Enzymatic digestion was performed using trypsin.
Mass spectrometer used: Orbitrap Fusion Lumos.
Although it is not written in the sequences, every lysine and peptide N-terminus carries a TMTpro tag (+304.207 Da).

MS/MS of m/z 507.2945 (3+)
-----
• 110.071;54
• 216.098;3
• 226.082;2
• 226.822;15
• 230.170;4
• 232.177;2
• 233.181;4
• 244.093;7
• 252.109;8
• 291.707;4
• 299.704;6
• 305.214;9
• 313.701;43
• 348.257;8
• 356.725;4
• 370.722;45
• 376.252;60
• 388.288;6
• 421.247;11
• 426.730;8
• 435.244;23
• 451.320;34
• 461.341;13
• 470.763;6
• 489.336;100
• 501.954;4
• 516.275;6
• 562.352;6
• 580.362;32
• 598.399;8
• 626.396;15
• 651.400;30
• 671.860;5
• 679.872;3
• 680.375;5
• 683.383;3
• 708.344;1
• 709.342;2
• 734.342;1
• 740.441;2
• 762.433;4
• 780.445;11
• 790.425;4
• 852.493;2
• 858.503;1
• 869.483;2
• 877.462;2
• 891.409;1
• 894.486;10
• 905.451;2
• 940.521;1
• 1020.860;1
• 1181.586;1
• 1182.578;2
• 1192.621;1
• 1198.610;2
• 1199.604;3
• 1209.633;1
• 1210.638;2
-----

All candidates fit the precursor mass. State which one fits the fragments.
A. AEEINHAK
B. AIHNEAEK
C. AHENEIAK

AIHNEAEK, choice B.

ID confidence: confident, 99%
Explained peaks: {"Imm-H": 110.071, "int. NE-CO": 216.098, "int. NE-H2O": 226.082, "int. NE": 244.093, "int. HN": 252.109, "whole tag": 305.214, "b3²⁺": 313.701, "a1": 348.257, "b4²⁺": 370.722, "b1": 376.252, "b5-NH3²⁺": 426.730, "b5²⁺": 435.244, "y1": 451.320, "a2": 461.341, "b6²⁺": 470.763, "b2": 489.336, "y6²⁺": 516.275, "y2-H2O": 562.352, "y2": 580.362, "a3": 598.399, "b3": 626.396, "y3": 651.400, "b4": 740.441, "y4-H2O": 762.433, "y4": 780.445, "b5": 869.483, "y5-NH3": 877.462, "y5": 894.486, "b6": 940.521}